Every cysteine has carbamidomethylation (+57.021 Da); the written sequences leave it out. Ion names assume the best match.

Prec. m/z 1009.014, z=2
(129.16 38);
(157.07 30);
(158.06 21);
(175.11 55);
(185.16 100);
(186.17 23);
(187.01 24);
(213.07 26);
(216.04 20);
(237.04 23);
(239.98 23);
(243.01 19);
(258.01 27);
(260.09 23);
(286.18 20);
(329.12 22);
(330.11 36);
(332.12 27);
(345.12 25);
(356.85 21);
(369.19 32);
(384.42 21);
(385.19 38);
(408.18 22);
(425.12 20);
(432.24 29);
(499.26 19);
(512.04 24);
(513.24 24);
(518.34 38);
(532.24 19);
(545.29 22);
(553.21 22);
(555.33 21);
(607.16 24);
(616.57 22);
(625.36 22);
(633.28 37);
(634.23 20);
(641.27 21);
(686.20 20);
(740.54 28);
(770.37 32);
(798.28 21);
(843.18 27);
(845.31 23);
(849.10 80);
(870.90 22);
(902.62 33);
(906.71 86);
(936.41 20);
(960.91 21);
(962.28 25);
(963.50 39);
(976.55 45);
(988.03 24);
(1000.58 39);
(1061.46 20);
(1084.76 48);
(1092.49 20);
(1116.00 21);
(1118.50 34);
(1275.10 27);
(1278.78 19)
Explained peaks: 175.11 (y1), 385.19 (b4-NH3 or y3-NH3), 1118.50 (y11), 902.62 (y9), 157.07 (y1-H2O), 258.01 (b2), 345.12 (b3), 239.98 (b2-H2O), 286.18 (y2-NH3)
Putative IDs: {"QESGLLDGVSEIGSGSVVQR": 0.90}
Elemental formula: C83H141N25O33
Backbone bonds with an ion: 5 of 19
Order taken from the database: Q1-E2, G4-V9, S10-E11, I12-Q19

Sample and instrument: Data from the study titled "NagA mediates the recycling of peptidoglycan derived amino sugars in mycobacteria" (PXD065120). The sample originates from Mycolicibacterium smegmatis. The digestion used trypsin. Measured on Orbitrap Fusion. Expect fragment mass errors of up to 0.5 m/z.